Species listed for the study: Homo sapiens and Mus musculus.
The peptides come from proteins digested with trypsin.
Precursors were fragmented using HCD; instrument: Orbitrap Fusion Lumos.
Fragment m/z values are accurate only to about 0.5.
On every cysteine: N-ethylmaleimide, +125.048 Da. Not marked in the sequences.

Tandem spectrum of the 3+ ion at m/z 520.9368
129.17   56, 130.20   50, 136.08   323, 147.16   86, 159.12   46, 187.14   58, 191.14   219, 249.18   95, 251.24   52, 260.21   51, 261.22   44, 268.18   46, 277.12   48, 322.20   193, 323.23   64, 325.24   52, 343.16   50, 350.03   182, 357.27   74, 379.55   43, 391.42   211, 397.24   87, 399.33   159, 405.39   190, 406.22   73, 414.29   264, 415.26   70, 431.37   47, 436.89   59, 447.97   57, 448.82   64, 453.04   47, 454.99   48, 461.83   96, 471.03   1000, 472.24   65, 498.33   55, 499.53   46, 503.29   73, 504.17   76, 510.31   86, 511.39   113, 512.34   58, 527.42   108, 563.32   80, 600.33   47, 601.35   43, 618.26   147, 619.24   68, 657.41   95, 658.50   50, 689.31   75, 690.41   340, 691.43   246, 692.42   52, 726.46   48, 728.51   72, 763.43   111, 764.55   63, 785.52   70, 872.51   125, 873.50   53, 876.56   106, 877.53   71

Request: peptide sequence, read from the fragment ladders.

The precursor m/z of 520.9368 at charge 3+ translates to a neutral mass of 1559.789 Da.

y fragments, read from the C-terminus, starting with one water and one proton (19.018):
y1 147.16: +128.14 = K/Q
y2 260.21: +113.05 = L/I
y3 397.24: +137.03 = H
y4 510.31: +113.07 = L/I
y5 657.41: +147.10 = F
y6 728.51: +71.10 = A
y7 785.52: +57.01 = G
y8 872.51: +86.99 = S
The last y ion falls 688.29 short of MH+, which corresponds to an unassigned stretch

b fragments, read from the N-terminus, starting with one proton (1.007):
b2 343.16: +342.15 = possibly C(+125.05) + N, or R + W
b3 471.03: +127.87 = K/Q
b4 618.26: +147.23 = F
b5 689.31: +71.05 = A

That gives (342.15 Da)(K/Q)FASGAFLHL(K/Q); these steps do not settle the rest. Any L could be I.

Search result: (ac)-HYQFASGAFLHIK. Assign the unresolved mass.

The gap of 342.15 is (ac)-HY, calculated 342.133.
Its calculated mass is 1559.788 Da, and the precursor gives 1559.789.

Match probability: 90%
Fragment assignments: 471.03 (b3); 136.08 (Y immonium); 618.26 (b4); 872.51 (y8); 657.41 (y5); 397.24 (y3); 510.31 (y4); 147.16 (y1); 689.31 (b5); 728.51 (y6); 785.52 (y7); 619.24 (b4+i); 436.89 (y8^2); 873.50 (y8+i); 260.21 (y2); 658.50 (y5+i); 343.16 (b2)